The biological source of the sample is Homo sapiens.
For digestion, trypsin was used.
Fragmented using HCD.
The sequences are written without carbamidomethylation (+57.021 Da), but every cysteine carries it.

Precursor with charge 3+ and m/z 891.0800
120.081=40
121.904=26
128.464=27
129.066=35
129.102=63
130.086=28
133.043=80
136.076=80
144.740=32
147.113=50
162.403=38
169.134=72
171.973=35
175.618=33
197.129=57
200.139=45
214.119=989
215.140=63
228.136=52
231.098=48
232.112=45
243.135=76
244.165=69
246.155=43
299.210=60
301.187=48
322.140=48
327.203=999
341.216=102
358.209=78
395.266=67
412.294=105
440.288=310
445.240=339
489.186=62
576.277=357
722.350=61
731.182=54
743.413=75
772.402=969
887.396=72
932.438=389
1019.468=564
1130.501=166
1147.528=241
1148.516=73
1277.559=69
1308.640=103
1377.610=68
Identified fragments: 147.113 is y(1); 244.165 is y(2); 301.187 is y(3); 358.209 is y(4); 445.240 is y(5); 576.277 is y(6); 772.402 is y(8); 932.438 is y(9); 1019.468 is y(10); 1147.528 is y(11); 1377.610 is y(13); 214.119 is b(2); 327.203 is b(3); 440.288 is b(4); 129.102 is y(1)-H2O; 130.086 is y(1)-NH3; 1130.501 is y(11)-NH3; 1277.559 is y(24)-NH3 2+; 743.413 is b(7)-H2O; 299.210 is a(3); 412.294 is a(4); 169.134 is internal-PV-CO; 197.129 is internal-PV; 200.139 is internal-NL-CO; 215.140 is internal-TI; 228.136 is internal-NL; 231.098 is internal-TE; 322.140 is internal-YGT; 341.216 is internal-NLI; 133.043 is C(cam) immonium; 136.076 is Y immonium
Proposed sequence: VNLIYGTISDGCTEQSCPVMSGGPK as its M+1 isotope - 90%
Chemical formula: C111H180N30O40S3
Calculated mass: 2669.2135 Da
Explained intensity: 88%
Protein match: MOB kinase activator 3A (MOB3A, Q96BX8)
Residues: 72-96
Order not fixed by the main ion series: V1-N2, Y5-C12, T13-E14, P18-V19